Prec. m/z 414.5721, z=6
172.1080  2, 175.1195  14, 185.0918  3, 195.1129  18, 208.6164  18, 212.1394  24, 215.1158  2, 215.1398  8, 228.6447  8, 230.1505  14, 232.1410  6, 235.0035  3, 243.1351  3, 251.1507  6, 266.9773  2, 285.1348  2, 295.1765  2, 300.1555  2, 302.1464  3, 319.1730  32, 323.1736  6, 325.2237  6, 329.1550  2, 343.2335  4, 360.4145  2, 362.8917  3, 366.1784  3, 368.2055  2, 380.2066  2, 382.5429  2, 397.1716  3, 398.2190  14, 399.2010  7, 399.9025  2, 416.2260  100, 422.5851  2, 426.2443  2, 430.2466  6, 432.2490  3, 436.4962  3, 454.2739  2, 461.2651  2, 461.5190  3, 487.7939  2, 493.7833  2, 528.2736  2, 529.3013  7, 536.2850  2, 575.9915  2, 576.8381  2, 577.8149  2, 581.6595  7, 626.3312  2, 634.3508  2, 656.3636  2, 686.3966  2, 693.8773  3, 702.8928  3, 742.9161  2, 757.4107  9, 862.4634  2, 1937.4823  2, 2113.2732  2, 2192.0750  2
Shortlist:
* TKIEGLDIHFIHVKPPQLPSGR (prob. 99%)
Calculated monoisotopic mass: 2481.3856 Da; Explained intensity: 78%; Cleavages seen: 12 of 21; Protein match: Epoxide hydrolase 1 (Ephx1, Q9D379); Location: 118-139; Neutral mass: 2481.389 Da
Peak annotations: y1+ at 175.12 | y2+ at 232.14 | y3+ at 319.17 | y4+ at 416.23 | y4++ at 208.62 | y8++ at 426.24 | b2+ at 230.15 | b3+ at 343.23 | b5+ at 529.30 | b7+ at 757.41 | b10++ at 577.81 | b11++ at 634.35 | b12++ at 702.89 | y2-NH3+ at 215.12 | y3-NH3+ at 302.15 | y4-H2O+ at 398.22 | y4-NH3+ at 399.20 | b2-H2O+ at 212.14 | b3-H2O+ at 325.22 | b12-H2O++ at 693.88 | int(PS) at 185.09 | int(PP) at 195.11 | int(IE-CO) at 215.14 | int(IE) at 243.14 | int(IH) at 251.15 | int(HF) at 285.13 | int(IEG) at 300.16 | int(PPQ) at 323.17 | int(DIH) at 366.18

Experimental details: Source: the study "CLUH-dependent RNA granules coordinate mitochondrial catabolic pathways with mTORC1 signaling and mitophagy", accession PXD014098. This one is from Mus musculus. Enzyme: trypsin. The fragmentation method was HCD, and the measurements were made on Q Exactive.